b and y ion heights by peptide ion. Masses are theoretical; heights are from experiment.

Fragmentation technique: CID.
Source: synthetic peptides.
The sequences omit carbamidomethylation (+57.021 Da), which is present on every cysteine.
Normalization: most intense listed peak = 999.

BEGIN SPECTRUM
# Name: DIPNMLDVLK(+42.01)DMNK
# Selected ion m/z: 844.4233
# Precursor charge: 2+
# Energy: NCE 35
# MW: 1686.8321
mass|Rel. Int.|annotation
261.156|10|y2
392.196|30|y3
507.223|120|y4
571.254|70|b5
677.329|130|y5
684.339|40|b6
730.368|999|y12^2
790.413|120|y6
799.365|20|b7
889.481|50|y7
898.434|50|b8
1004.508|130|y8
1011.518|70|b9
1117.592|90|y9
1181.623|70|b10
1248.633|30|y10
1296.650|10|b11
1362.676|10|y11
1427.691|20|b12
1459.728|30|y12
1541.734|10|b13
END SPECTRUM

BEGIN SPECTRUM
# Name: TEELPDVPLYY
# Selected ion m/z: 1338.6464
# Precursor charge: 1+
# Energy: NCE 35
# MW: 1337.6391
mass|Rel. Int.|annotation
473.224|30|b4
555.281|450|y4
570.277|30|b5
654.350|60|y5
685.304|110|b6
784.372|999|b7
866.429|390|y7
881.425|30|b8
994.509|170|b9
1157.573|759|b10
END SPECTRUM

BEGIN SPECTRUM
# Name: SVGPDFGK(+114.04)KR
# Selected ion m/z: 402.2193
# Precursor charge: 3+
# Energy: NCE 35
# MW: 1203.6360
mass|Rel. Int.|annotation
187.108|80|b2
375.224|20|y5^2
481.264|30|y7^2
509.775|999|y8^2
END SPECTRUM

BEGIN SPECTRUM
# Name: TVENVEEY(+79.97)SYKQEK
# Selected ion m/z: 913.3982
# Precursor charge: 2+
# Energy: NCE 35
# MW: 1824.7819
mass|Rel. Int.|annotation
276.155|40|y2
330.166|30|b3
404.214|150|y3
444.209|110|b4
532.309|230|y4
543.277|360|b5
642.263|40|y9^2
672.320|100|b6
691.797|130|y10^2
695.372|250|y5
711.795|20|b11^2
748.819|999|y11^2
775.824|60|b12^2
782.404|599|y6
801.362|60|b7
813.340|529|y12^2
840.345|130|b13^2
862.874|140|y13^2
1025.434|819|y7
1044.392|60|b8
1131.424|40|b9
1154.477|629|y8
1283.519|759|y9
1294.488|60|b10
1382.588|320|y10
1422.583|60|b11
1496.630|150|y11
1550.641|100|b12
1625.673|80|y12
1679.684|160|b13
END SPECTRUM

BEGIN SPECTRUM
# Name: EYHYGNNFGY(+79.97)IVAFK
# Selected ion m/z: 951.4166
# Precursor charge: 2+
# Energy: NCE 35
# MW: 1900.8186
mass|Rel. Int.|annotation
294.181|110|y2
365.218|180|y3
430.172|110|b3
464.287|110|y4
513.209|20|b8^2
577.371|130|y5
593.235|120|b4
626.792|20|y10^2
650.257|50|b5
655.302|20|y11^2
663.235|30|b10^2
719.777|50|b11^2
736.834|20|y12^2
764.300|30|b6
769.311|40|b12^2
804.830|20|b13^2
805.364|999|y13^2
820.400|70|y6
877.422|230|y7
878.343|290|b7
886.895|519|y14^2
1024.490|140|y8
1025.411|150|b8
1082.433|30|b9
1138.533|150|y9
1252.576|70|y10
1309.598|539|y11
1325.462|20|b10
1438.546|40|b11
1472.661|260|y12
1537.615|60|b12
1608.652|70|b13
1609.720|50|y13
1755.720|30|b14
END SPECTRUM

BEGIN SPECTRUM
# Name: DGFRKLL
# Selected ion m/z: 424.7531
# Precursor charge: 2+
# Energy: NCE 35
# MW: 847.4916
mass|Rel. Int.|annotation
132.102|20|y1
245.186|50|y2
338.729|30|y5^2
359.206|559|b6^2
367.240|999|y6^2
373.281|20|y3
476.225|20|b4
529.382|30|y4
604.320|130|b5
676.450|10|y5
717.404|50|b6
END SPECTRUM

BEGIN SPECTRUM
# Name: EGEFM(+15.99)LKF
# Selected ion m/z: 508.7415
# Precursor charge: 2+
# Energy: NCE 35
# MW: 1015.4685
mass|Rel. Int.|annotation
166.086|999|y1
187.071|46|b2
277.654|61|y4^2
294.181|891|y2
316.114|31|b3
351.188|61|y5^2
407.265|615|y3
415.709|61|y6^2
426.202|400|b7^2
463.182|31|b4
554.301|369|y4
610.218|31|b5
701.369|261|y5
723.302|154|b6
830.412|138|y6
851.397|461|b7
END SPECTRUM

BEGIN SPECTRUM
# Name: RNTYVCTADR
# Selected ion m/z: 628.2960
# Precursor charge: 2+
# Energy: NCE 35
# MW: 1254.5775
mass|Rel. Int.|annotation
271.151|17|b2
361.183|34|y3
372.199|34|b3
448.208|34|b7^2
462.231|52|y4
535.262|138|b4
550.245|17|y9^2
622.261|34|y5
634.331|103|b5
721.330|69|y6
794.361|103|b6
884.393|103|y7
895.409|86|b7
966.446|103|b8
985.441|138|y8
1081.473|999|b9
1099.484|310|y9
END SPECTRUM

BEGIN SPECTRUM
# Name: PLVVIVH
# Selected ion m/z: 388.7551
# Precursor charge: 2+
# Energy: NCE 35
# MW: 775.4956
mass|Rel. Int.|annotation
156.077|190|y1
211.144|490|b2
255.145|70|y2
310.213|200|b3
368.229|90|y3
409.281|60|b4
467.298|330|y4
522.365|90|b5
566.366|999|y5
621.433|90|b6
679.450|120|y6
END SPECTRUM

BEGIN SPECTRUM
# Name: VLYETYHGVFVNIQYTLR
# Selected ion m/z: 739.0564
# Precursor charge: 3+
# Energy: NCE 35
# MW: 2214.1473
mass|Rel. Int.|annotation
213.160|20|b2
276.661|20|y4^2
288.203|60|y2
340.690|30|y5^2
376.223|40|b3
389.251|130|y3
397.232|40|y6^2
453.721|20|b7^2
454.253|80|y7^2
482.232|20|b8^2
503.788|60|y8^2
505.266|20|b4
531.766|60|b9^2
552.314|380|y4
577.322|120|y9^2
605.301|250|b10^2
606.313|80|b5
626.856|90|y10^2
654.835|290|b11^2
680.373|629|y5
711.856|370|b12^2
723.896|130|y12^2
768.398|450|b13^2
769.377|100|b6
793.457|180|y6
805.428|60|y13^2
832.428|180|b14^2
855.952|90|y14^2
906.436|60|b7
907.500|380|y7
913.959|210|b15^2
920.473|160|y15^2
963.457|50|b8
964.483|120|b16^2
1002.005|999|y16^2
1006.568|80|y8
1021.025|60|b17^2
1058.547|50|y17^2
1062.526|220|b9
1153.636|70|y9
1209.594|130|b10
1308.662|110|b11
1309.726|50|y11
1422.705|40|b12
1535.789|20|b13
END SPECTRUM

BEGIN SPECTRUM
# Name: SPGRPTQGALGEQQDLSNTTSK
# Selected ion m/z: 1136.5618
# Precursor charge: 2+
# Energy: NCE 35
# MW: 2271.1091
mass|Rel. Int.|annotation
398.215|40|b4
436.240|30|y4
550.283|40|y5
596.315|20|b6
637.315|120|y6
724.374|40|b7
750.399|270|y7
761.866|10|b15^2
781.395|40|b8
818.408|20|b16^2
852.432|80|b9
861.924|20|b17^2
865.426|80|y8
937.958|70|y18^2
965.516|180|b10
969.469|30|b19^2
993.485|70|y9
1016.009|60|y19^2
1019.993|30|b20^2
1022.538|70|b11
1044.519|999|y20^2
1063.509|60|b21^2
1093.046|80|y21^2
1121.543|150|y10
1151.580|150|b12
1250.586|30|y11
1279.639|80|b13
1307.607|100|y12
1407.698|90|b14
1420.691|40|y13
1522.724|340|b15
1548.750|40|y15
1635.808|110|b16
1722.841|50|b17
1836.883|30|b18
1874.909|50|y18
1937.931|10|b19
END SPECTRUM